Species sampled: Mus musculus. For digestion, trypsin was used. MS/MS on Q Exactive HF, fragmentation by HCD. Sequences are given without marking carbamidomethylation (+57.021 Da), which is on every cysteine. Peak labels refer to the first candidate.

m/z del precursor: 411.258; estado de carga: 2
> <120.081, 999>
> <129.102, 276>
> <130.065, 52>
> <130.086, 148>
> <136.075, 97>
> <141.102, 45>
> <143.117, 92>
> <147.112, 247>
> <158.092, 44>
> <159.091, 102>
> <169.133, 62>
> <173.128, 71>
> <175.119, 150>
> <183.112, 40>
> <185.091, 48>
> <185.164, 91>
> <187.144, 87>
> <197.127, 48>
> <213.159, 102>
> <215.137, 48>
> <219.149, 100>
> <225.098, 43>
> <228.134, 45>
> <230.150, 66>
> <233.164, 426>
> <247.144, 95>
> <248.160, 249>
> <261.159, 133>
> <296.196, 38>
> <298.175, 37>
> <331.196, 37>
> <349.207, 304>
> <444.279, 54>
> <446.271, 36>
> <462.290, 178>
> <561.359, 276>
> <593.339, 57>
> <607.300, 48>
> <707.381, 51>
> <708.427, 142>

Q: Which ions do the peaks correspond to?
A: 120.08 (immonium F) | 129.10 (y1-H2O) | 130.09 (y1-NH3) | 147.11 (y1) | 185.16 (internal-VL-CO) | 187.14 (internal-LT-CO) | 197.13 (internal-LT-H2O) | 213.16 (internal-VL) | 215.14 (internal-LT) | 219.15 (internal-FV-CO) | 230.15 (y2-H2O) | 233.16 (a2) | 247.14 (internal-FV) | 248.16 (y2) | 261.16 (b2) | 331.20 (y3-H2O) | 349.21 (y3) | 444.28 (y4-H2O) | 462.29 (y4) | 561.36 (y5) | 708.43 (y6)

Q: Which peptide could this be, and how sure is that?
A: LFVLTTK
Conf.: almost certain

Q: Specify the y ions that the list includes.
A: y1, y2, y3, y4, y5 and y6.

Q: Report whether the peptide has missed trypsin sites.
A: No missed cleavages.

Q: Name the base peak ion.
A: m/z 120.081 is immonium F: the immonium ion of phenylalanine.